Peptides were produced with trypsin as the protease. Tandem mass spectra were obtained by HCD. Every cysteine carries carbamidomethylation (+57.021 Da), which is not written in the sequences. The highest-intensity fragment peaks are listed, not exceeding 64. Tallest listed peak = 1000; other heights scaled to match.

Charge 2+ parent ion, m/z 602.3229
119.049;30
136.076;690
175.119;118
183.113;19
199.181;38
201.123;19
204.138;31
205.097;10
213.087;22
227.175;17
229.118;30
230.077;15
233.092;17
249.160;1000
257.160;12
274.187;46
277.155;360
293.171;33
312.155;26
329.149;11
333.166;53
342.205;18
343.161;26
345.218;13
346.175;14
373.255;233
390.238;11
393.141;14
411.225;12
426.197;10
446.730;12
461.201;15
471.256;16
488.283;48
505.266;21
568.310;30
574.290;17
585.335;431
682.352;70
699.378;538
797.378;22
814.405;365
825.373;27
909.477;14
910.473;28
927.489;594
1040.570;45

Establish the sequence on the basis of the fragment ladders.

With m/z 602.3229 and charge 2+, the precursor has a neutral mass of 1202.631 Da.

The y-ion series, read from the C-terminus, with a start of 19.018 (water plus a proton):
y1 175.119: +156.101 = R
y2 274.187: +99.068 = V
y3 373.255: +99.068 = V
y4 488.283: +115.028 = D
y5 585.335: +97.052 = P
y6 699.378: +114.043 = N
y7 814.405: +115.027 = D
y8 927.489: +113.084 = L/I
y9 1040.570: +113.081 = L/I
From the final y ion to the whole peptide (MH+): 163.07 = Y

b fragments, read from the N-terminus, starting with one proton (1.007):
b2 277.155: +276.148 = a gap consistent with L/I + Y
b3 390.238: +113.083 = L/I
b4 505.266: +115.028 = D

The peptide assignment is YLLDNPDVVR, for which the calculated mass is 1202.630 Da. Caveat: nothing in these steps tells L from I.

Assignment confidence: 0.99
Assignments: 136.076 is Imm-Y, 175.119 is y1, 199.181 is internal-LL-CO, 201.123 is internal-LD-CO, 213.087 is internal-PD, 227.175 is internal-LL, 229.118 is internal-LD, 230.077 is internal-DN, 249.160 is a2, 257.160 is y2-NH3, 274.187 is y2, 277.155 is b2, 293.171 is y5++, 312.155 is internal-PDV, 342.205 is internal-LLD, 343.161 is internal-LDN, 373.255 is y3, 390.238 is b3, 411.225 is internal-PDVV, 426.197 is internal-NPDV, 471.256 is y4-NH3, 488.283 is y4, 505.266 is b4, 568.310 is y5-NH3, 585.335 is y5, 682.352 is y6-NH3, 699.378 is y6, 797.378 is y7-NH3, 814.405 is y7, 909.477 is y8-H2O, 927.489 is y8, 1040.570 is y9